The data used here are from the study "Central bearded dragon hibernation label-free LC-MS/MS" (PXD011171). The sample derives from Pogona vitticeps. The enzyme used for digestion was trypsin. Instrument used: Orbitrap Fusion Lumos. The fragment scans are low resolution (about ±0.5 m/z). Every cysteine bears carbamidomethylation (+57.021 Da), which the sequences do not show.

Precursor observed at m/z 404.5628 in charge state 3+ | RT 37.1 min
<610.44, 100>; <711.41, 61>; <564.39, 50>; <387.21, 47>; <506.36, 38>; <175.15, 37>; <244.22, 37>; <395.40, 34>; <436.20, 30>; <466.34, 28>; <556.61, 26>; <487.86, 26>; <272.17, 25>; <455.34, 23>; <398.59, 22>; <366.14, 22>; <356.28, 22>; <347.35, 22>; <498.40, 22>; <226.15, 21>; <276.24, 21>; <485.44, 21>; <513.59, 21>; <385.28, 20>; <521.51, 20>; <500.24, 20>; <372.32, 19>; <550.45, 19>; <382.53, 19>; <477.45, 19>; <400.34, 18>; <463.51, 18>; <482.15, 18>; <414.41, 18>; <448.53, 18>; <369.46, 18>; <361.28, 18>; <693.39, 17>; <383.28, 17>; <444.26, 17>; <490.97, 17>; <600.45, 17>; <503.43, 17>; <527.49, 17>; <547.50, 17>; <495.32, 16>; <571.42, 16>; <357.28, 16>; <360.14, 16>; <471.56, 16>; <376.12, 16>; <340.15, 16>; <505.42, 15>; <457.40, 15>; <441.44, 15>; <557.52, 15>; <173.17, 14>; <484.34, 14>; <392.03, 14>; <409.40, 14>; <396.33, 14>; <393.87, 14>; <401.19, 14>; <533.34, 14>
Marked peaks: 175.15 [y1] | 272.17 [y2] | 356.28 [y6^2] | 385.28 [y3] | 414.41 [b8^2] | 495.32 [y4-18] | 521.51 [y9^2] | 610.44 [y5] | 711.41 [y6]
ID: VADSKTPQLPR, 0.99
PTMs: none
Theoretical neutral mass: 1210.6670 Da
Precursor error: -0.3 ppm
Matched intensity: 22%
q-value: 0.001
Species: Pogona vitticeps
Observed mass: 1210.667 Da
Residues the ladder does not order: V1-A2, D3-K5, P7-Q8